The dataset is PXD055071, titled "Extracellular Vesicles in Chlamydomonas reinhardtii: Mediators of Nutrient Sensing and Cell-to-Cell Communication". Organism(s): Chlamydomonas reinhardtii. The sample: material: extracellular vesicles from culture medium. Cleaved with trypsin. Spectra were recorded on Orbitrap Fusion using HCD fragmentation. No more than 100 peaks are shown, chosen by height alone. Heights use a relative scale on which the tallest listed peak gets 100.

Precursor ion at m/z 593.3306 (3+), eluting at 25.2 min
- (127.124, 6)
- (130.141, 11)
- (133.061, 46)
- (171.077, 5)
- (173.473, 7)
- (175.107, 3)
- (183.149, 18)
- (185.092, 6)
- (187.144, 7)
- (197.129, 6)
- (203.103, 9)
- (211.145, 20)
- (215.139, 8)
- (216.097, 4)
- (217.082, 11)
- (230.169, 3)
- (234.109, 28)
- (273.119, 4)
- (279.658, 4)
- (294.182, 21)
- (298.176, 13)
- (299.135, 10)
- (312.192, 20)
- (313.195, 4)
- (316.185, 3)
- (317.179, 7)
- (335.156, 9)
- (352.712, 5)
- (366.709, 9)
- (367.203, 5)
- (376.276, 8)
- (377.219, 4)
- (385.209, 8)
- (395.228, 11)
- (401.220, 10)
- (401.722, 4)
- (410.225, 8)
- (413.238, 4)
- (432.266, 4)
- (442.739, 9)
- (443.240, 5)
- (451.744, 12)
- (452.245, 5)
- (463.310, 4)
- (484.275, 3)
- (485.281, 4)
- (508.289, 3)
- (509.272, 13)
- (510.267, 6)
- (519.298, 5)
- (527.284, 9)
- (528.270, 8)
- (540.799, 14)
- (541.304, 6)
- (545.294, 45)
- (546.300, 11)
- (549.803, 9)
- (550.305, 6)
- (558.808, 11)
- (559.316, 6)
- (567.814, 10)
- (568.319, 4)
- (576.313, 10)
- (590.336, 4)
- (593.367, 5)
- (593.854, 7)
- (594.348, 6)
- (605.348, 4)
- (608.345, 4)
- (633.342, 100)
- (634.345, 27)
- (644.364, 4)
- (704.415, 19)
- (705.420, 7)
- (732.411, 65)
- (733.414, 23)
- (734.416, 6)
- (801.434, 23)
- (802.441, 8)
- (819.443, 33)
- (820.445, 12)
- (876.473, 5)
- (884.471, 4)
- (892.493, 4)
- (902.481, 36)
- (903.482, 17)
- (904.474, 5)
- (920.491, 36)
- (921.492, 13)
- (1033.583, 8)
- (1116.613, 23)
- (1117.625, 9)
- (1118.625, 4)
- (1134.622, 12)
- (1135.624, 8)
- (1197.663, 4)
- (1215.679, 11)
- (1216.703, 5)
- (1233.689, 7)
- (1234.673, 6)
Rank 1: [+229.1629]-TTSGGVSTITVPLTTN - 99%
Mods: a TMT 6/10/11-plex tag on the N-terminus
Formula: C73[13C]4H133N18[15N]O28
Share of listed intensity explained: 74%
Cleavages seen: 12 of 15
Fragment assignments: 127.124 [reporter] | 130.141 [reporter] | 133.061 [y1] | 175.107 [internal-TT-CO] | 183.149 [internal-PL-CO] | 185.092 [internal-TT-H2O] | 187.144 [internal-TI-CO] | 197.129 [internal-VP] | 203.103 [internal-TT] | 211.145 [internal-PL] | 215.139 [internal-TI] | 216.097 [y2-H2O] | 217.082 [y2-NH3] | 230.169 [cleaved tag] | 234.109 [y2] | 294.182 [internal-PLT-H2O] | 298.176 [internal-TVP] | 312.192 [internal-PLT] | 313.195 [internal-PLT M+1] | 316.185 [internal-TIT] | 335.156 [y3] | 413.238 [internal-PLTT] | 432.266 [b2] | 519.298 [b3] | 527.284 [y5-H2O] | 528.270 [y5-NH3] | 545.294 [y5] | 546.300 [y5 M+1] | 605.348 [a5] | 633.342 [b5] | 634.345 [b5 M+1] | 644.364 [y6] | 704.415 [a6] | 705.420 [a6 M+1] | 732.411 [b6] | 733.414 [b6 M+1] | 734.416 [b6 M+2] | 801.434 [b7-H2O] | 802.441 [b7-H2O M+1] | 819.443 [b7] | 820.445 [b7 M+1] | 892.493 [a8] | 902.481 [b8-H2O] | 903.482 [b8-H2O M+1] | 920.491 [b8] | 921.492 [b8 M+1] | 1033.583 [b9] | 1116.613 [b10-H2O] | 1117.625 [b10-H2O M+1] | 1118.625 [b10-H2O M+2] | 1134.622 [b10] | 1135.624 [b10 M+1] | 1215.679 [b11-H2O] | 1233.689 [b11]